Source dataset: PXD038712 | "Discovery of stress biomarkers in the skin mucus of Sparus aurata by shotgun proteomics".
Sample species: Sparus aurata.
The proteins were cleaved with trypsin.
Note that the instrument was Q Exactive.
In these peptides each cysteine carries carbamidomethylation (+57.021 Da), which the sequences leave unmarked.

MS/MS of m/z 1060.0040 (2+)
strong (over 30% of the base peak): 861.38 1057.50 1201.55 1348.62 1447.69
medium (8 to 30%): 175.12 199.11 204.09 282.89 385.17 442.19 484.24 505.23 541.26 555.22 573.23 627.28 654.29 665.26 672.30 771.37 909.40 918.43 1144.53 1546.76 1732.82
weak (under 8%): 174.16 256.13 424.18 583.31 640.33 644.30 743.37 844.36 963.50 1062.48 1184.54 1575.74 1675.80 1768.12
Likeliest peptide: MGPTGEVVFGSPVPVCSENR
How sure: almost certain
Also possible: none close
Modified residues: only the fixed ones
Explained intensity: 85%
Backbone bonds with an ion: 12 of 19
From protein: Thimet oligopeptidase (THOP1, A0A671VJU2)
Species: Sparus aurata
Stretches of unproven order: M1-T4, P12-V13, P14-V15, S17-N19
Labelled peaks: 175.12 [y_1] | 199.11 [PT internal] | 256.13 [GPT internal] | 385.17 [PTGE internal] | 484.24 [PTGEV internal] | 505.23 [y_4] | 555.22 [b_6-H2O] | 573.23 [b_6] | 583.31 [PTGEVV internal] | 644.30 [a_7] | 654.29 [b_7-H2O] | 665.26 [y_5] | 672.30 [b_7] | 743.37 [a_8] | 771.37 [b_8] | 844.36 [y_7-NH3] | 861.38 [y_7] | 918.43 [b_9] | 1057.50 [y_9] | 1062.48 [b_11] | 1144.53 [y_10] | 1201.55 [y_11] | 1348.62 [y_12] | 1447.69 [y_13] | 1546.76 [y_14] | 1675.80 [y_15] | 1732.82 [y_16]